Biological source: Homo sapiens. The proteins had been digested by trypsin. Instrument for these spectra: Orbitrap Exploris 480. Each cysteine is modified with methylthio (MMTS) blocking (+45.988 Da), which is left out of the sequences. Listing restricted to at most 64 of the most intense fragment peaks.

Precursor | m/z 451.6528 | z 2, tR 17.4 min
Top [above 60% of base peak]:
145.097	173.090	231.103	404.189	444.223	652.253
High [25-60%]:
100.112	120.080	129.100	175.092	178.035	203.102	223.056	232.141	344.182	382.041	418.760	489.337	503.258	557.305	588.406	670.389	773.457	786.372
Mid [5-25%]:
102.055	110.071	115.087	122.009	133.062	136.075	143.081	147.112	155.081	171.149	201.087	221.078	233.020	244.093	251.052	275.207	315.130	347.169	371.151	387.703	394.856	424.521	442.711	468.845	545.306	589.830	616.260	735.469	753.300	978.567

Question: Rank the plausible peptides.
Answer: CTCVGN[Deamidated]GR (near certain, 99%)

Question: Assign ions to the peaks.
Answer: 652.253 (y6), 404.189 (y4), 232.141 (y2), 503.258 (y5), 223.056 (a2), 382.041 (b3-H2O), 251.052 (b2), 347.169 (y3), 122.009 (a1), 753.300 (y7)

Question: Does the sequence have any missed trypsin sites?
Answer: No missed cleavages.